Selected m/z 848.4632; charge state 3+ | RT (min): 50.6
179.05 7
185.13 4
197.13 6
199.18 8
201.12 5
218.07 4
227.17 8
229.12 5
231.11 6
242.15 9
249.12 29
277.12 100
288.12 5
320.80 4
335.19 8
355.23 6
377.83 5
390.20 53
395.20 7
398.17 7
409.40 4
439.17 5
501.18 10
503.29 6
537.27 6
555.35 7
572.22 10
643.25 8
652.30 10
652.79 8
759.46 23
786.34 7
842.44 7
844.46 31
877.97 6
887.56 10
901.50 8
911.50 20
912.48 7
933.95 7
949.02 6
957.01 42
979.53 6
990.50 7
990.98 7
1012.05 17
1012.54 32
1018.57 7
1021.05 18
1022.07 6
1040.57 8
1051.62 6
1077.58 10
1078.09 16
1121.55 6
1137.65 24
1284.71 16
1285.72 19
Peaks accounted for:
y3+ 335.19
y7+ 759.46
y8+ 887.56
y10+ 1137.65
y11+ 1284.71
y15++ 877.97
y17++ 957.01
y18++ 1021.05
y19++ 1077.58
b2+ 277.12
b3+ 390.20
b4+ 503.29
y18-H2O++ 1012.05
y18-NH3++ 1012.54
a2+ 249.12
LI-CO internal 199.18
ID-CO internal 201.12
LI internal 227.17
ID internal 229.12
IQ internal 242.15
GTE internal 288.12
LIQ internal 355.23
FSY internal 398.17
y19++ 13C 1078.09
y11+ 13C 1285.72
Candidates, best first:
* FELIQGTEIDIFSYKPTLLTSK (90%)
Mass error: +4.2 ppm
Protein match: Cap-specific mRNA (nucleoside-2'-O-)-methyltransferase 1 (CMTR1, Q8N1G2)
Neutral mass: 2542.368 Da

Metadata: This one is from Homo sapiens. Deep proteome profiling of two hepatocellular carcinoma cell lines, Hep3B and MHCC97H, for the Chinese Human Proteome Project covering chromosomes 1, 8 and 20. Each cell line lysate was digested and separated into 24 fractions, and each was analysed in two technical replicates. Sample conditions: run type: fraction series; strain: Hep3B; material: cells; health: hepatocellular carcinoma; method: Q Exactive, data-dependent LC-MS/MS; fraction: fraction 17. Peptide fragmentation: HCD.